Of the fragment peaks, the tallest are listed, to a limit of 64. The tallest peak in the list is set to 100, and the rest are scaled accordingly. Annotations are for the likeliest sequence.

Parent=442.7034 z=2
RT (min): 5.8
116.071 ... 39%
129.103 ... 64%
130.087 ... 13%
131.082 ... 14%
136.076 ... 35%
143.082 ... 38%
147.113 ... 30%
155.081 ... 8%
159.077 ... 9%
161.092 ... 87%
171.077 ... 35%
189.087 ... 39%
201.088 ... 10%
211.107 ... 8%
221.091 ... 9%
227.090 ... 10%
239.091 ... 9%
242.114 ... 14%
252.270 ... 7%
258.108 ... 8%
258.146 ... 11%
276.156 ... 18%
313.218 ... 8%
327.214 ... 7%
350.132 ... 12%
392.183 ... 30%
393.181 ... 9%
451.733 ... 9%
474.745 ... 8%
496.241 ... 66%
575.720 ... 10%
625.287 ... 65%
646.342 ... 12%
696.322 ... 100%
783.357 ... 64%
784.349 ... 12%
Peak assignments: 147.113 = y1 +K, 276.156 = y2 +E, 496.241 = y4 +GY, 625.287 = y5 +E, 696.322 = y6 +A, 783.357 = y7 +S, 392.183 = y7++, 189.087 = b2 +TS, 129.103 = y1-H2O, 130.087 = y1-NH3, 258.146 = y2-H2O, 171.077 = b2-H2O, 242.114 = b3-H2O, 161.092 = a2, 131.082 = internal-SA-CO, 159.077 = internal-SA, 201.088 = internal-AE, 221.091 = internal-GY, 258.108 = internal-AEG, 136.076 = imm Y
Ranked matches:
  TSAEGYEK | firm, 99%
Modifications: none | Monoisotopic mass: 883.3923 Da | Precursor mass error: -0.1 ppm | Share of listed intensity explained: 78% | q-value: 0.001 | From protein: ABC-type transport system, oligopeptide-family solute-binding protein (appA, Q183A6) | Location: 254-261 | Precursor neutral mass: 883.392 Da

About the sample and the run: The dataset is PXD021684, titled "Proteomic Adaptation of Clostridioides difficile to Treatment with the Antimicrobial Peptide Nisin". The sample derives from Clostridioides difficile 630. Conditions of this sample: strain: 630Δerm; genotype: wild type; material: cells; medium: brain heart infusion; treatment: none (control, before nisin); time: 0 min; extract: membrane fraction; method: Q Exactive, top10 DDA. Proteolysis: trypsin. How were the ions fragmented? By HCD.